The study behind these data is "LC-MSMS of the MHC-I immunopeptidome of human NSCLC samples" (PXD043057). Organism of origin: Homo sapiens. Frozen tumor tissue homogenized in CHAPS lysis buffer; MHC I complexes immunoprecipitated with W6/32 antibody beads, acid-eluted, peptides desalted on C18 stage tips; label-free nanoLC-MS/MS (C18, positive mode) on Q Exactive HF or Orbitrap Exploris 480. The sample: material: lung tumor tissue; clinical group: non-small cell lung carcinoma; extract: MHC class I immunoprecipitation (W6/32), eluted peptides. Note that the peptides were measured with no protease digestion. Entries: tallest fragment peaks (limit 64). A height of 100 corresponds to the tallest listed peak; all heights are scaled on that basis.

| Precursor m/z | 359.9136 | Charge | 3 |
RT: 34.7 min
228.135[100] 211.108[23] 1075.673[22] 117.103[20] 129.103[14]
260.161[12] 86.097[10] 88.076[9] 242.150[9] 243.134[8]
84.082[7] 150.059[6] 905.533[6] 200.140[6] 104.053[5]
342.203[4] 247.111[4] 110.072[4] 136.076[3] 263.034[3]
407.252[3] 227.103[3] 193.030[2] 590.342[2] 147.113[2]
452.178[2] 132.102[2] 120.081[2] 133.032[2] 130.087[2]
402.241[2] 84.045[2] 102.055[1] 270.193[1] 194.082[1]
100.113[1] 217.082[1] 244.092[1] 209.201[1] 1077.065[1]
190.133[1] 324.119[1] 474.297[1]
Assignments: {"147.113": "y(1)", "270.193": "b(2)", "407.252": "b(3)", "129.103": "y(1)-18", "130.087": "y(1)-17", "84.082": "imm K-17", "86.097": "imm L/I", "110.072": "imm H"}
Top hit: RLHVLKALK (fairly high, 90%)
Mods: none | Elemental formula: C50H92N16O10 | Error: +0.7 ppm | Backbone bonds with an ion: 3 of 8 | Source protein: Cytosolic phospholipase A2 gamma (PLA2G4C, Q9UP65) | Position in protein: 24-32 | Observed mass: 1076.719 Da | Order not fixed by the main ion series: R1-L2, V4-L8